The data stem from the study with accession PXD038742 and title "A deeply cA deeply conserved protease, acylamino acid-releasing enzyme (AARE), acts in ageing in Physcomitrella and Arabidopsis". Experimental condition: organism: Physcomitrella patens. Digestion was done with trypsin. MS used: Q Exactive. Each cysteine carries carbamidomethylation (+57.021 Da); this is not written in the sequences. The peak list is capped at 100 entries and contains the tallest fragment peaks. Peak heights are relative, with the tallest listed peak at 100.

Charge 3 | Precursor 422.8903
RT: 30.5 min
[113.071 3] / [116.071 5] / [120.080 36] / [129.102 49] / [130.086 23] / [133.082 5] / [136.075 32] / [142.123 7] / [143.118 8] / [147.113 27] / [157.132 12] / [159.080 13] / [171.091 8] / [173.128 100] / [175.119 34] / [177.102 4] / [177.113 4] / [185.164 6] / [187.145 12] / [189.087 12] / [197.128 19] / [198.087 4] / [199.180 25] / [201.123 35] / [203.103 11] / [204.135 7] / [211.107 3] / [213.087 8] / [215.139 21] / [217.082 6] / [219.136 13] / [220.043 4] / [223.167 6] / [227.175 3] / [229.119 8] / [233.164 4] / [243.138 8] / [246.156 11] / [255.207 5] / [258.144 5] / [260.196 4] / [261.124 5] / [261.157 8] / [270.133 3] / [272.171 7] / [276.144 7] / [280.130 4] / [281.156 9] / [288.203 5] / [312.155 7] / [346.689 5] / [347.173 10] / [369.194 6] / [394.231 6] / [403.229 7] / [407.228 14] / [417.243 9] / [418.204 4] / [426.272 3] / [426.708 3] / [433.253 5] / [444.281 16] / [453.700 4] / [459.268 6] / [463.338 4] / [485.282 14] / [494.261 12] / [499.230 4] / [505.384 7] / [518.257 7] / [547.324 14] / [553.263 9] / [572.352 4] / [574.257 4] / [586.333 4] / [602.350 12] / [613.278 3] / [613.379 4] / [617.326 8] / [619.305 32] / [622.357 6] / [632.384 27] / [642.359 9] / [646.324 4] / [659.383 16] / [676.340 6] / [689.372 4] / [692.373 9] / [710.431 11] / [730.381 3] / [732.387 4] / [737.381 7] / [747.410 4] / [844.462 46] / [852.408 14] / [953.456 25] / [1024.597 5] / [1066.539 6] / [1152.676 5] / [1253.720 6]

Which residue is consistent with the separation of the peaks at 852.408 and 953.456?
For a gap of 101.048, the match is threonine (T), with residue mass 101.048.

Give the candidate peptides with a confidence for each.
1. SLLTDDKSPYK (prob. 99%)

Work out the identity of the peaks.
y1-H2O	129.10
y1-NH3	130.09
immonium Y	136.08
y1	147.11
a2	173.13
b2	201.12
y6^2	369.19
y3	407.23
y7^2	426.71
y4	494.26
y5	622.36
y6	737.38
y7	852.41
y8	953.46
y9	1066.54

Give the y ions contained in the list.
y1, y3, y4, y5, y6, y7, y8 and y9.

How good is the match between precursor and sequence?
Calculated m/z: 422.8907; error: -1.0 ppm.

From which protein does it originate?
Rhodanese domain-containing protein (PHYPA_013291, A9TJL4, Physcomitrium patens), residues 85 to 95; the same sequence is also encoded elsewhere (other genes: 1).